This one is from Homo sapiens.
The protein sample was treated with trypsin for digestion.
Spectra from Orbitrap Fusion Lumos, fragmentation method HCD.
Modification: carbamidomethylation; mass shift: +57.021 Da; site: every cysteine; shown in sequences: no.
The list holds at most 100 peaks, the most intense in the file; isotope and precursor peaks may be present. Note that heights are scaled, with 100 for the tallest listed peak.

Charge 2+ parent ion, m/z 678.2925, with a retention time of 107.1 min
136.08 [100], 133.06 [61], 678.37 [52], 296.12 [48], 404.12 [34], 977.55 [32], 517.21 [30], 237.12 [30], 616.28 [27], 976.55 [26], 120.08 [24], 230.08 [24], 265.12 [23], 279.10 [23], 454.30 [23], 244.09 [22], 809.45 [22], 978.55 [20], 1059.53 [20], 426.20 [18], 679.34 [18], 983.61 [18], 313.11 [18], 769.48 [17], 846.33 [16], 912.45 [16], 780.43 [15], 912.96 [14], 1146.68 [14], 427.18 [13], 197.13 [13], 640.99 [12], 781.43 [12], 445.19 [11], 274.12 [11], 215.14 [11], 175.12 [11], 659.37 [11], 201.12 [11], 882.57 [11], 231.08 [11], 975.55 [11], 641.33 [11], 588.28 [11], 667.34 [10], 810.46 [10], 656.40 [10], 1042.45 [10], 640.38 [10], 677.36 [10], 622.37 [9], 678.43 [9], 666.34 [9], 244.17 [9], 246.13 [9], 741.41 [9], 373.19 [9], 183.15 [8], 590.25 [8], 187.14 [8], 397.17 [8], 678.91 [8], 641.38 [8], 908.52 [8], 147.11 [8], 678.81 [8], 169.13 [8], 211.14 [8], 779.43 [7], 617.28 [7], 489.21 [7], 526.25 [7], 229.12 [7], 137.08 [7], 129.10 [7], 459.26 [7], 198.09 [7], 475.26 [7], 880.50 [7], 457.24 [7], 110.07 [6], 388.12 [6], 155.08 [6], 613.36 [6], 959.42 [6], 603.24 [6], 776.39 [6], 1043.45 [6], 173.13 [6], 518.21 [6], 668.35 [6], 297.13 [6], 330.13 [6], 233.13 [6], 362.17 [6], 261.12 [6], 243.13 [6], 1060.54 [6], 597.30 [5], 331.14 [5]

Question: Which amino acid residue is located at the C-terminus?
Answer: The residue is asparagine (N).

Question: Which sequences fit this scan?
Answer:
1. DQCIVDDITYN | very high, 99%

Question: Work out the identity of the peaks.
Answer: 136.08 immonium Y, 133.06 y1, 296.12 y2, 404.12 b3, 517.21 b4, 616.28 b5, 279.10 y2-NH3, 244.09 b2, 846.33 b7, 445.19 internal DDIT, 588.28 a5, 1042.45 b9-H2O, 373.19 internal CIV, 397.17 y3, 617.28 b5 13C, 489.21 a4, 137.08 immonium Y 13C, 959.42 b8, 1043.45 b9-H2O 13C, 518.21 b4 13C, 297.13 y2 13C, 330.13 internal VDD

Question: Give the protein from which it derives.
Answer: Fibronectin (FN1, P02751), residues 516 to 526.

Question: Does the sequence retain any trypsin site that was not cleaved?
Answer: Zero missed sites.

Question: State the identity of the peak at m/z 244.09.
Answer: m/z 244.09 corresponds to b2, i.e. the first 2 residues (DQ), charge 1+.

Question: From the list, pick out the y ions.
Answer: y1, y2 and y3.